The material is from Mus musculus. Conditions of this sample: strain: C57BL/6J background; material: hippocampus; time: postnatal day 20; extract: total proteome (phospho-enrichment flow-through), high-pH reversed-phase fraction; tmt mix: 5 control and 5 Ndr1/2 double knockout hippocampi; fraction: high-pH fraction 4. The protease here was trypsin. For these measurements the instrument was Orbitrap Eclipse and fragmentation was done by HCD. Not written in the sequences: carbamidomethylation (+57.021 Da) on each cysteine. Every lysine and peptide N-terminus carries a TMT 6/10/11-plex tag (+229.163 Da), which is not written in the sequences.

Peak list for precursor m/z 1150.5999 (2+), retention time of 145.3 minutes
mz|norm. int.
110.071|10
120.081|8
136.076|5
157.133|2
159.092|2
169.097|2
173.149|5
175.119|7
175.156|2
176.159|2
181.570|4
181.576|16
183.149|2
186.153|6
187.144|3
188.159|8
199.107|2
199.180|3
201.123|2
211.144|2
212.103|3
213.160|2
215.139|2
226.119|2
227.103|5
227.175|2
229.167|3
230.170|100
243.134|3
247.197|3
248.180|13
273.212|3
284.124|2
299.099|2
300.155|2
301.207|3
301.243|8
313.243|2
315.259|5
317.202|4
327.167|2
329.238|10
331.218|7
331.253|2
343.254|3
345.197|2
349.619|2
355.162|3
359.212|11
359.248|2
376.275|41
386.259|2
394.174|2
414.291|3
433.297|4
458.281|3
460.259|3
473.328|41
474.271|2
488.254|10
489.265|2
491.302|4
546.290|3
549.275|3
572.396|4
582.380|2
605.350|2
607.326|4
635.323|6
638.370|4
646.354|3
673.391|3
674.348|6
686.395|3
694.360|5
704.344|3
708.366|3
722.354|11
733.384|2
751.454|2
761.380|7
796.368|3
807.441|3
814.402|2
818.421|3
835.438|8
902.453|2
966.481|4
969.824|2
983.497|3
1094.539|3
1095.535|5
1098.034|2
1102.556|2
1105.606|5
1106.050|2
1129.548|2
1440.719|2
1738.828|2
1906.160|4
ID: EEFSIMQTPAGELFDK
P(correct): 0.99
Other possibilities: none found
Mods: only the fixed ones; Molecular formula: C98[13C]8H164N20[15N]2O32S; Measured neutral mass: 2299.185 Da; Order taken from the database: P9-E12
Ions assigned:
m/z 230.17: tag ion
m/z 376.28: y1+
m/z 722.35: b4+
m/z 359.21: b1+
m/z 488.25: b2+
m/z 120.08: imm. F
m/z 835.44: b5+
m/z 331.22: a1+
m/z 635.32: b3+
m/z 1105.61: y8+
m/z 694.36: a4+
m/z 638.37: y3+
m/z 491.30: y2+
m/z 966.48: b6+
m/z 607.33: a3+
m/z 460.26: a2+
m/z 355.16: int(PAGE)
m/z 704.34: b4-H2O+
m/z 807.44: a5+
m/z 1094.54: b7+
m/z 327.17: int(QTP)
m/z 751.45: y4+
m/z 733.38: y11++
m/z 300.16: int(GEL)
m/z 474.27: y2-NH3+
m/z 226.12: int(PAG)
m/z 359.25: y1-NH3+